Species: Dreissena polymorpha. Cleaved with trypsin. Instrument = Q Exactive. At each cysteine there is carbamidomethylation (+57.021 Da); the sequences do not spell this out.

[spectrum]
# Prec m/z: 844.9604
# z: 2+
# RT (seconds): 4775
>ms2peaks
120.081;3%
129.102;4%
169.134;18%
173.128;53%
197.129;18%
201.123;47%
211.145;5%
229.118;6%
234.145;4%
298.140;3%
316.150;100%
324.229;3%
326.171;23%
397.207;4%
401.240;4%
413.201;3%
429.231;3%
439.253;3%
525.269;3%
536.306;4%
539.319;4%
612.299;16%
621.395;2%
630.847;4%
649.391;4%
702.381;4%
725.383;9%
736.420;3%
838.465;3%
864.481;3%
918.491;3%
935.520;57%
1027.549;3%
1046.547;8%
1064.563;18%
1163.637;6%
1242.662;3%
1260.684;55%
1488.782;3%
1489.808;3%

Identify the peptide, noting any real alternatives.
SIDLPVEPLLSQYSK (prob. 99%)

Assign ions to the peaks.
y1-H2O: 129.102
internal-PV-CO: 169.134
a2: 173.128
internal-PV: 197.129
b2: 201.123
internal-LP: 211.145
internal-ID: 229.118
y2: 234.145
b3-H2O: 298.140
b3: 316.150
internal-PLL: 324.229
internal-DLP: 326.171
y3: 397.207
a4: 401.240
b4: 429.231
internal-IDLP: 439.253
y4: 525.269
internal-PVEPL: 536.306
internal-PLLSQ: 539.319
y5: 612.299
y11 2+: 630.847
internal-PVEPLL: 649.391
internal-PLLSQY: 702.381
y6: 725.383
y7: 838.465
y8-NH3: 918.491
y8: 935.520
y9-H2O: 1046.547
y9: 1064.563
y10: 1163.637
y11-H2O: 1242.662
y11: 1260.684
y13: 1488.782

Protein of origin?
Uncharacterized protein (DPMN_113168, A0A9D4KHY8), residues 592 to 606.